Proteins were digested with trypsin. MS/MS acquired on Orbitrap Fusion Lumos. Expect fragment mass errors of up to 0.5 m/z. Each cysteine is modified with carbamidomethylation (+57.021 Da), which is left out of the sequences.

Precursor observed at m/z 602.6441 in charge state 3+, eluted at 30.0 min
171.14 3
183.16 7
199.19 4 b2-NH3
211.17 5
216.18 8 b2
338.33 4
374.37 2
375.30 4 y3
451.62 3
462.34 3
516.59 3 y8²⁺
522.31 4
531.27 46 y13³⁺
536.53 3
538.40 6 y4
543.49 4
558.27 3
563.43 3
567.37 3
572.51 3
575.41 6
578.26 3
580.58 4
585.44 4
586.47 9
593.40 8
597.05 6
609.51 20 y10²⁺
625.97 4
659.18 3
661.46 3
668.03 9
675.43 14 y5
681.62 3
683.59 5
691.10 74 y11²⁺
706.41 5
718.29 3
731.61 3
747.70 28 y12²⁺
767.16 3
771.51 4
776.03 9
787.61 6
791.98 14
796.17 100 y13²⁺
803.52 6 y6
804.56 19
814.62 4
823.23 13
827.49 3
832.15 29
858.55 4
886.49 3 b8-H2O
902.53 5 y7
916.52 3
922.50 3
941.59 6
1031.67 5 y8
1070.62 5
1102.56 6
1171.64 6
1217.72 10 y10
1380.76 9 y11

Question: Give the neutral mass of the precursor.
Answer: 1804.910 Da, obtained as 3 × (m/z − 1.00728).

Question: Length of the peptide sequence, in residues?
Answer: The peptide has 15 residues.

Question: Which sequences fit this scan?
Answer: TNPLYGEEVKHYLSR 0.99

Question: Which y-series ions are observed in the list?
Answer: y3, y4, y5, y6, y7, y8, y10, y11, y12 and y13.

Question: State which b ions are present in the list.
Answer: b2.

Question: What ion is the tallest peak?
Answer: Peak m/z 796.17 -> y13²⁺: the last 13 residues (PLYGEEVKHYLSR), charge 2+.